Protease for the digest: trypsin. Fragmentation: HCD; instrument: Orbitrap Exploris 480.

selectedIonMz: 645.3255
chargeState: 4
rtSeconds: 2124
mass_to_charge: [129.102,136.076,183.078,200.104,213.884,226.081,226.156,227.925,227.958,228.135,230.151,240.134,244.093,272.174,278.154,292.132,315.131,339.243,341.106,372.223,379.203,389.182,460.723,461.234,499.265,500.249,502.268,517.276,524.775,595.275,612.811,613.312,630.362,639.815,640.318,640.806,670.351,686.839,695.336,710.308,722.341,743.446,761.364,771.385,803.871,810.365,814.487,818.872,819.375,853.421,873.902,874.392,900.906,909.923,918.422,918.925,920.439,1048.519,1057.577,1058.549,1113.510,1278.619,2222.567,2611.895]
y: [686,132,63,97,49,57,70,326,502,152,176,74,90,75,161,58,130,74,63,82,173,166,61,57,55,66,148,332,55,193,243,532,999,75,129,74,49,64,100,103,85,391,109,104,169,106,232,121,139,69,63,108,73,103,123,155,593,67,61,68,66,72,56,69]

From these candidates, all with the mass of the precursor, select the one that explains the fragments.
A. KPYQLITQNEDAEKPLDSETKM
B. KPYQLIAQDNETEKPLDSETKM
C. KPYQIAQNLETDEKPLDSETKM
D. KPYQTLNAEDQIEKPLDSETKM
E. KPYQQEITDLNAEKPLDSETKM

Chosen: B (KPYQLIAQDNETEKPLDSETKM). Matched fragment ions of the b and y series: 15 for A, 20 for B, 11 for C, 10 for D and 10 for E.

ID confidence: near certain, 99%
Assigned peaks: 136.076 imm Y, 200.104 internal AQ, 226.156 b2, 230.151 internal TK, 244.093 internal QD, 278.154 y2, 292.132 internal YQ, 315.131 internal AQD, 372.223 b6²⁺, 379.203 y3, 389.182 internal PYQ, 460.723 y8²⁺, 499.265 b4-H2O, 500.249 b4-NH3, 502.268 internal PYQL, 517.276 b4, 524.775 y9²⁺, 595.275 y5, 630.362 b5, 639.815 y11²⁺, 695.336 y12-H2O²⁺, 710.308 y6, 743.446 b6, 761.364 y13²⁺, 810.365 y14-NH3²⁺, 814.487 b7, 818.872 y14²⁺, 819.375 y14²⁺ M+1, 873.902 y15-H2O²⁺, 874.392 y15-NH3²⁺, 918.422 y16²⁺, 918.925 y16²⁺ M+1, 920.439 y8, 1048.519 y9, 1057.577 b9, 1278.619 y11